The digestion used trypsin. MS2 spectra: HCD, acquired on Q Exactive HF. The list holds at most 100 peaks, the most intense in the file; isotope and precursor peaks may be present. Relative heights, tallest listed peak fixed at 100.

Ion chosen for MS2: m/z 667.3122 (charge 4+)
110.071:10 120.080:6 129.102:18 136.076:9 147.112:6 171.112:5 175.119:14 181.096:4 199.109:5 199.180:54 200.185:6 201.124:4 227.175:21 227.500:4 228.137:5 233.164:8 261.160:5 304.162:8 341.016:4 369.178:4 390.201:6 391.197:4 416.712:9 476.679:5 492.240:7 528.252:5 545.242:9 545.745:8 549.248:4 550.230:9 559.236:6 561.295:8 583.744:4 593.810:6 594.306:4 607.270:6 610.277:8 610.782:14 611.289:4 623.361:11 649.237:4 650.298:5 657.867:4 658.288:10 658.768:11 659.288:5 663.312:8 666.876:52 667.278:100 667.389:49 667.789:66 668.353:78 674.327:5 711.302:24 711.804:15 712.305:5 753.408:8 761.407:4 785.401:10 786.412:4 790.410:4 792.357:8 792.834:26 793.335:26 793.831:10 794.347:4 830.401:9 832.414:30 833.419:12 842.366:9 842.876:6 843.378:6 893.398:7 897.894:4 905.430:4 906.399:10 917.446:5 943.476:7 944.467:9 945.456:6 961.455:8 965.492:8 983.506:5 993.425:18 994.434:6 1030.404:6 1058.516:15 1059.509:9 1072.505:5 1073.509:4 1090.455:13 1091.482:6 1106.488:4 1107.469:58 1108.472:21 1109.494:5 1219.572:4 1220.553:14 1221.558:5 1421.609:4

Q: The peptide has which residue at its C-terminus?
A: It is arginine (R).

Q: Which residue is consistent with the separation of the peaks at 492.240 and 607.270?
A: Gap: 115.030 | Match: aspartate (D) | Residue mass: 115.027

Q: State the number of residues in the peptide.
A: The peptide is 23 residues long.

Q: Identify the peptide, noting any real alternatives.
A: LLKDGEEPTVYSDEEEPKDESTR - confident, 99%

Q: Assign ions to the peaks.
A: y1 at 175.12, y4 at 492.24, y5 at 607.27, y7 at 832.41, y7^2 at 416.71, y8 at 961.46, y10^2 at 610.28, y12 at 1421.61, y12^2 at 711.30, y13^2 at 792.83, y14^2 at 842.37, y21^2 at 1220.55, b2 at 227.18, b7 at 785.40, b9 at 983.51, y9-H2O at 1072.51, y19-NH3^2 at 1090.46, b9-H2O at 965.49, a2 at 199.18, immonium Y at 136.08, a2 iso1 at 200.19, y12^2 iso1 at 711.80, y12^2 iso2 at 712.31, y13^2 iso1 at 793.34, y13^2 iso2 at 793.83, y7 iso1 at 833.42, y9-H2O iso1 at 1073.51

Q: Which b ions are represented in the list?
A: b2, b7 and b9.

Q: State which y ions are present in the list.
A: y1, y4, y5, y7, y8, y10, y12, y13, y14 and y21.

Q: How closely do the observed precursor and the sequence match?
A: The mass error is -1.7 ppm, as the calculated m/z is 667.3133.